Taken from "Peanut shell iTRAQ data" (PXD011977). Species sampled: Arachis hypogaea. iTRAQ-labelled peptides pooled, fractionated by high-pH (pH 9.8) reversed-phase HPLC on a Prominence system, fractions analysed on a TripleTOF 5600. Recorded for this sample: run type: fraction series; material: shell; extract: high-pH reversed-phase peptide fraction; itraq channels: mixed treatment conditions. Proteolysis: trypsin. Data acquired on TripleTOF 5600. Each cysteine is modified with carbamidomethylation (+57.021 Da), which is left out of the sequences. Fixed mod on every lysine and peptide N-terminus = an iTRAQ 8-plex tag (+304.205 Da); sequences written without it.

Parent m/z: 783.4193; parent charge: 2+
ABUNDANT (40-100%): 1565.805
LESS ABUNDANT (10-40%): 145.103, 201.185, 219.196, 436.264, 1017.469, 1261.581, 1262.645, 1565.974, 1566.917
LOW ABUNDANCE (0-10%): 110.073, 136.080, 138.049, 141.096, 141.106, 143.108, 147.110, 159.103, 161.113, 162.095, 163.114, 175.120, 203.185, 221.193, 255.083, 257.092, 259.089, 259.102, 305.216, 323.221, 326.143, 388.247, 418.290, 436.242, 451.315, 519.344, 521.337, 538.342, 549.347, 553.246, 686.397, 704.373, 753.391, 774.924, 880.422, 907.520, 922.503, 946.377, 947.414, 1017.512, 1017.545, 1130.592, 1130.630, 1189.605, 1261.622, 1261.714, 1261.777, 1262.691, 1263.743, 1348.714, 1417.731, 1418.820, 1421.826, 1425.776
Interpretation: MIHQMAVFER
Assignment confidence: fairly high
Elemental formula: C62[13C]7H112N19[15N]O17S2
Monoisotopic mass: 1564.8161 Da
Backbone bonds with an ion: 5 of 9
Order taken from the database: Q4-F8
Ions assigned:
m/z 175.120: y1
m/z 880.422: y7
m/z 1017.512: y8
m/z 1130.592: y9
m/z 436.264: b1
m/z 549.347: b2
m/z 686.397: b3
m/z 1262.691: b8
m/z 521.337: a2
m/z 774.924: p-NH3++
m/z 110.073: immonium H
m/z 305.216: whole tag